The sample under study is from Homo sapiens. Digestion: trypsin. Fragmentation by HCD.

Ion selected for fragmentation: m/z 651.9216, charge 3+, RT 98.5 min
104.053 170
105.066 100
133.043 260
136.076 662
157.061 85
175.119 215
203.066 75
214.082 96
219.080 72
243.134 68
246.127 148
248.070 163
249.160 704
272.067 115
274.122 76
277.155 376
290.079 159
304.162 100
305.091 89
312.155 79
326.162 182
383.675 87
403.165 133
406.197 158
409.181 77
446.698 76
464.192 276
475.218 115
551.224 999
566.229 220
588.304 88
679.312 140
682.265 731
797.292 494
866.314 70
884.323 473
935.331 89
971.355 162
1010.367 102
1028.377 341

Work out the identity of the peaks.
y1 +R 175.119; y2 +E 304.162; y3 +C[Carbamidomethyl] 464.192; y4 +S 551.224; y5 +M 682.265; y6 +D 797.292; y7 +S 884.323; y8 +S 971.355; y9 +G 1028.377; b2 +YL 277.155; b3 +E 406.197; b4 +C[Carbamidomethyl] 566.229; b5 +I 679.312; y7-H2O 866.314; y9-H2O 1010.367; a2 249.160; int(SD) 203.066; int(MS) 219.080; int(LE) 243.134; int(C[Carbamidomethyl]I-CO) 246.127; int(SC[Carbamidomethyl]) 248.070; int(EC[Carbamidomethyl]-H2O) 272.067; int(C[Carbamidomethyl]I) 274.122; int(EC[Carbamidomethyl]) 290.079; int(SC[Carbamidomethyl]G) 305.091; int(LEC[Carbamidomethyl]) 403.165; Imm-M 104.053; Imm-C(cam) 133.043; Imm-Y 136.076

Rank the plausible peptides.
* YLEC[Carbamidomethyl]ISC[Carbamidomethyl]GSSDMSC[Carbamidomethyl]ER	very high

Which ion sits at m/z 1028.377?
The peak at m/z 1028.377 is y9: the last 9 residues (GSSDMSCER), charge 1+.

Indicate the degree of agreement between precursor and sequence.
theoretical_mz=651.9197; error=+2.9 ppm.

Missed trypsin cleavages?
None were missed.

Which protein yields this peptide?
Urokinase plasminogen activator surface receptor (PLAUR, Q03405), residues 114 to 129.